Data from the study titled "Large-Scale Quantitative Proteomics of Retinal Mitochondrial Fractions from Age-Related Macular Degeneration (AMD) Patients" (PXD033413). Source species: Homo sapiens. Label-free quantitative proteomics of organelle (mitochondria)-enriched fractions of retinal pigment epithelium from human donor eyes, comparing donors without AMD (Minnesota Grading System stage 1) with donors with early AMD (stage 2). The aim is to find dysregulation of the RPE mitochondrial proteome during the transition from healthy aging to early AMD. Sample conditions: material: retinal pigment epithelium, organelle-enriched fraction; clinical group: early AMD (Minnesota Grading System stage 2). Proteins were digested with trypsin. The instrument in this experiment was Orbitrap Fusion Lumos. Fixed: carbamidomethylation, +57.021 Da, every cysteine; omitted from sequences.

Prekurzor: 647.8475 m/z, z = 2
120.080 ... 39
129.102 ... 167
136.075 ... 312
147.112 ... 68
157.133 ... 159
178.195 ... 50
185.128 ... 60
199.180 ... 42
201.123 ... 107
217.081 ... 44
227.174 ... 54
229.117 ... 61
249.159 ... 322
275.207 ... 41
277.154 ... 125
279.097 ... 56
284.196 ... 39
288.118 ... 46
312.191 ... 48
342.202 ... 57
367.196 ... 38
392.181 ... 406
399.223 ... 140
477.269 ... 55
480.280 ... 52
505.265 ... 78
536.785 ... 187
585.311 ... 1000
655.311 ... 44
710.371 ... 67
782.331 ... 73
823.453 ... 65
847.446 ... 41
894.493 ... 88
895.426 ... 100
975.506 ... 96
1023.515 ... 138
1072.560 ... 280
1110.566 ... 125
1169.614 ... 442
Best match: ALSEALTELGYK
Conf.: 99%
Chemical formula: C58H95N13O20; Monoisotopic mass: 1293.6816 Da; Matched intensity: 23%; Protein match: Serine hydroxymethyltransferase, cytosolic (SHMT1, P34896); Species: Homo sapiens; Measured neutral mass: 1293.680 Da
Matched peaks: 136.075 imm Y, 129.102 y1-H2O, 157.133 a2, 1110.566 y10, 894.493 y8, 147.112 y1, 710.371 y6, 823.453 y7, 185.128 b2, 480.280 y4, 288.118 internal SEA, 367.196 y3
Another precursor seems to contribute: LYDILGVPPGASENELKK (3+), giving 275.207 y2, 277.154 b2, 392.181 b3, 505.265 b4, 847.446 y7, 975.506 y9, 1072.560 y10, 1169.614 y11